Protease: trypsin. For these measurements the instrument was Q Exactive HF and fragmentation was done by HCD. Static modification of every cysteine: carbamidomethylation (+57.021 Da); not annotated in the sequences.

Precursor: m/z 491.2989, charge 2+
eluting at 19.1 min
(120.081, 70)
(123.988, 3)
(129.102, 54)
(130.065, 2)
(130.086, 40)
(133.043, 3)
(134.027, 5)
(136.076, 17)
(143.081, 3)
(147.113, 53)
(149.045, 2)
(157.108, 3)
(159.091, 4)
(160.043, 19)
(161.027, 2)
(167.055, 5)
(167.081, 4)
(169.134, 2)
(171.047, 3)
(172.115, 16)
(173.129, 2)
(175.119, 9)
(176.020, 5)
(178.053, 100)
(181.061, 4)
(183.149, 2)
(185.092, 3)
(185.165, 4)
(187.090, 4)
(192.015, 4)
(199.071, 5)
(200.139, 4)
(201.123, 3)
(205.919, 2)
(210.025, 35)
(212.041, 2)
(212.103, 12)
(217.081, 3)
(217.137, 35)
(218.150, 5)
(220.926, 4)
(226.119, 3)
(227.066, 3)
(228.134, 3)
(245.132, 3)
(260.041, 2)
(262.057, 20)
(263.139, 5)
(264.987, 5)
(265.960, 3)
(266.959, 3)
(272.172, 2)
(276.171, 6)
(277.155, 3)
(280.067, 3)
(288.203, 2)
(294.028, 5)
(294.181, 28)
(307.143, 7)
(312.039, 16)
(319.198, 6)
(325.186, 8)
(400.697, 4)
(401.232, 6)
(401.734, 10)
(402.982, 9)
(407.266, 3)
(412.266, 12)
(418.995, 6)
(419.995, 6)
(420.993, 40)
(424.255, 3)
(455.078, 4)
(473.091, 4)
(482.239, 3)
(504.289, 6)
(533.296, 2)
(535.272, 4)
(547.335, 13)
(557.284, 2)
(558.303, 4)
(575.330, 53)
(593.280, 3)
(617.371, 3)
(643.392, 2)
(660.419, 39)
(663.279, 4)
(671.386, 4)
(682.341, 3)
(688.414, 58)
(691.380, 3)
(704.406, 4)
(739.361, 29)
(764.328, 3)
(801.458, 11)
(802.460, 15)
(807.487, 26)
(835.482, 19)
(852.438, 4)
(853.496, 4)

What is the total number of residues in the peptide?
Residues: 8.

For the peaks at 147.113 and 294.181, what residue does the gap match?
Here the gap is 147.068, a match for phenylalanine (F) with its residue mass of 147.068.

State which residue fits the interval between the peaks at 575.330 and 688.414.
Spacing 113.084 -> leucine or isoleucine (L/I), residue mass 113.084.

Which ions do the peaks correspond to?
y1 +K = 147.113 | y2 +F = 294.181 | y3 +L = 407.266 | b4 = 412.266 | b5 +Y = 575.330 | b6 +L = 688.414 | b7 +F = 835.482 | y1-H2O = 129.102 | y1-NH3 = 130.086 | y2-H2O = 276.171 | y2-NH3 = 277.155 | b5-NH3 = 558.303 | b6-NH3 = 671.386 | a5 = 547.335 | a6 = 660.419 | a7 = 807.487 | immonium F = 120.081 | immonium Y = 136.076

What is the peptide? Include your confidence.
RIAAYLFK
Confidence: very likely, 95%
Likely interfering peptide: MIGFSETAK/2 at m/z 492.25, with y2 = 218.150 | b2 = 245.132 | y3 = 319.198 | y5 = 535.272 | y6 = 682.341 | y7 = 739.361